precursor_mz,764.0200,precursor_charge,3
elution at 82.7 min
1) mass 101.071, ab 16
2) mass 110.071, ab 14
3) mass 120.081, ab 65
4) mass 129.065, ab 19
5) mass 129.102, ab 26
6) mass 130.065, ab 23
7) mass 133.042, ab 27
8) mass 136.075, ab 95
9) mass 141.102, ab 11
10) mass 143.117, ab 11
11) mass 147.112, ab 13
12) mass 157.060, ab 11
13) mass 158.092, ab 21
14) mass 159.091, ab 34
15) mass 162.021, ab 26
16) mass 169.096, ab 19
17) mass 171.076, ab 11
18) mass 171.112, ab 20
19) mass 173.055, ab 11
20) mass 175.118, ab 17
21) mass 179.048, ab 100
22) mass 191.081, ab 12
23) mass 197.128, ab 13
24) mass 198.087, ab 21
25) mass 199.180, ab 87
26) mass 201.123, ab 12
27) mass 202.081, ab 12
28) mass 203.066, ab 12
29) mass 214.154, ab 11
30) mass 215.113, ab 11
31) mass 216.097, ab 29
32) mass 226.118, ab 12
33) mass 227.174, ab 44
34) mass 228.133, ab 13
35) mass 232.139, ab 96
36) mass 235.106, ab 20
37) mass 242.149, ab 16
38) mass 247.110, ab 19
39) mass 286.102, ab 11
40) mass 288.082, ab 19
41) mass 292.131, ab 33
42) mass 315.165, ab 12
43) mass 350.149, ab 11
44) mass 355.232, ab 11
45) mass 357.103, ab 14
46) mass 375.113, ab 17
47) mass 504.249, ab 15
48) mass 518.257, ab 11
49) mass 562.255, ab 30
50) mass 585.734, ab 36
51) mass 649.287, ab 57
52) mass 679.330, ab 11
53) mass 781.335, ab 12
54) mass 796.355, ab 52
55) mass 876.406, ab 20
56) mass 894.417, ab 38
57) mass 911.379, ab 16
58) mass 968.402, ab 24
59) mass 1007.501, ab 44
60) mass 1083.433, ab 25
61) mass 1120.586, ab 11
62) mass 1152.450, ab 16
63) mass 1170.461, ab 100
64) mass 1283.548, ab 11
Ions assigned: 175.118 is y1 +R, 232.139 is y2 +G, 562.255 is y5 +SQD, 649.287 is y6 +S, 796.355 is y7 +F, 911.379 is y8 +D, 968.402 is y9 +G, 1083.433 is y10 +N[Deamidated], 1170.461 is y11 +S, 585.734 is y11(2+), 1283.548 is y12 +I, 227.174 is b2 +LI, 894.417 is b8, 1007.501 is b9 +L, 1120.586 is b10 +I, 158.092 is y1-NH3, 215.113 is y2-NH3, 1152.450 is y11-H2O, 876.406 is b8-H2O, 199.180 is a2, 173.055 is internal-N[Deamidated]G, 198.087 is internal-SQ-H2O, 201.123 is internal-IS, 202.081 is internal-SN, 203.066 is internal-SD, 216.097 is internal-SQ, 228.133 is internal-NL, 235.106 is internal-FS, 288.082 is internal-N[Deamidated]GD, 315.165 is internal-SNL, 375.113 is internal-SN[Deamidated]GD, 101.071 is Q immonium, 120.081 is F immonium, 136.075 is Y immonium
Best hit: LIYSDTSNLISN[Deamidated]GDFSSQDGR
Confidence: 99%
Not ruled out: none
Modifications: deamidation on N12
Elemental formula: C96H148N26O39
Share of listed intensity explained: 66%
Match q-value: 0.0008
Source protein: BMA-NPP-12 (bma-npp-12, A0A0H5S8B8)
Taxon: Brugia malayi
Observed mass: 2289.038 Da
Order not fixed by the main ion series: Y3-N8, S17-D19

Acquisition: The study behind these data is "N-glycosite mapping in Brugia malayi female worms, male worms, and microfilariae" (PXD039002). The biological source of the sample is Brugia malayi. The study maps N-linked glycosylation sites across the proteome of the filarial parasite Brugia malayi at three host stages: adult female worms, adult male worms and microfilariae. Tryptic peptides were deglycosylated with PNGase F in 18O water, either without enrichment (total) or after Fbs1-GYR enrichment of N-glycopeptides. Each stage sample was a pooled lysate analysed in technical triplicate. Proteins were proteolysed with trypsin. Fragmentation: HCD; instrument: Q Exactive.